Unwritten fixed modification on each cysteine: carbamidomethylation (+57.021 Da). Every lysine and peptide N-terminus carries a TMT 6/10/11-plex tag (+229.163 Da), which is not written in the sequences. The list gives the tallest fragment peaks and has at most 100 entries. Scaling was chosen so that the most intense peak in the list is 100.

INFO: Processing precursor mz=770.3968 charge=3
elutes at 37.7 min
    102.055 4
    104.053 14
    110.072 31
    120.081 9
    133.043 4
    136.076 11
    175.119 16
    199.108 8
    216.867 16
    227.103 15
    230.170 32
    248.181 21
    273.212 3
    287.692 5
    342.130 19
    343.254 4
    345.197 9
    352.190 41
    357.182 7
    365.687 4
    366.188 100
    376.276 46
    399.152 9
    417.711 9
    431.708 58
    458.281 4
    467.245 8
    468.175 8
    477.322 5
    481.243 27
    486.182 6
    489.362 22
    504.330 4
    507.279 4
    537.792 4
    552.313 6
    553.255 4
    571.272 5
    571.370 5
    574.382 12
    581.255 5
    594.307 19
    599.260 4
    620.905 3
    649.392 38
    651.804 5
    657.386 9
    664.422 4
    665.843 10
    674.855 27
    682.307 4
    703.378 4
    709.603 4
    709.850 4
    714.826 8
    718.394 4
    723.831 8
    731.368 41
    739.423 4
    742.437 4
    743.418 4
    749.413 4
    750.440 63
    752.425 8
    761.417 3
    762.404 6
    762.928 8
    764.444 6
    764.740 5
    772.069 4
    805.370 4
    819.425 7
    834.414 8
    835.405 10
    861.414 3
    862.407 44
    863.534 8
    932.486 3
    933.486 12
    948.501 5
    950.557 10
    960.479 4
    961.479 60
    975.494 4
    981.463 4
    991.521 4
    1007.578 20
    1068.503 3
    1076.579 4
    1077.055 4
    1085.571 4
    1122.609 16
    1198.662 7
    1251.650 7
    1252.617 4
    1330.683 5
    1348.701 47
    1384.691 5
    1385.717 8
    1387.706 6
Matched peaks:
- 376.28: y1
- 489.36: y2
- 649.39: y3
- 750.44: y4
- 950.56: y6
- 1007.58: y7
- 1122.61: y8
- 1251.65: y9
- 1348.70: y10
- 674.86: y10²⁺
- 507.28: b2
- 594.31: b3
- 731.37: b4
- 366.19: b4²⁺
- 862.41: b5
- 431.71: b5²⁺
- 961.48: b6
- 481.24: b6²⁺
- 651.80: b9²⁺
- 723.83: b11²⁺
- 1330.68: y10-H2O
- 665.84: y10-H2O²⁺
- 357.18: b4-H2O²⁺
- 714.83: b11-H2O²⁺
- 703.38: a4
- 834.41: a5
- 933.49: a6
- 199.11: int. PE-CO
- 227.10: int. PE
- 342.13: int. PED
- 399.15: int. PEDG
- 486.18: int. PEDGS
- 102.06: immonium E
- 104.05: immonium M
- 110.07: immonium H
- 133.04: immonium C(cam)
- 136.08: immonium Y
- 230.17: cleaved tag
Candidate peptides:
* YNSHMVPEDGSLTCLK 0.99
Modified residues: only the fixed ones | Elemental formula: C94[13C]8H163N23[15N]2O31S2 | Calculated mass: 2308.1597 Da | Mass error: +3.8 ppm | Intensity explained: 68% | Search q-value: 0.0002

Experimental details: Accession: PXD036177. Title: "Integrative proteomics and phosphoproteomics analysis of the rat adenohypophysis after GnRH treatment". Organism: Rattus norvegicus. The sample: material: adenohypophysis; multiplexed conditions: negative control and GnRH (gonadorelin) treated. Digestion of the proteins employed trypsin. Note that the data were acquired on Q Exactive HF with HCD fragmentation.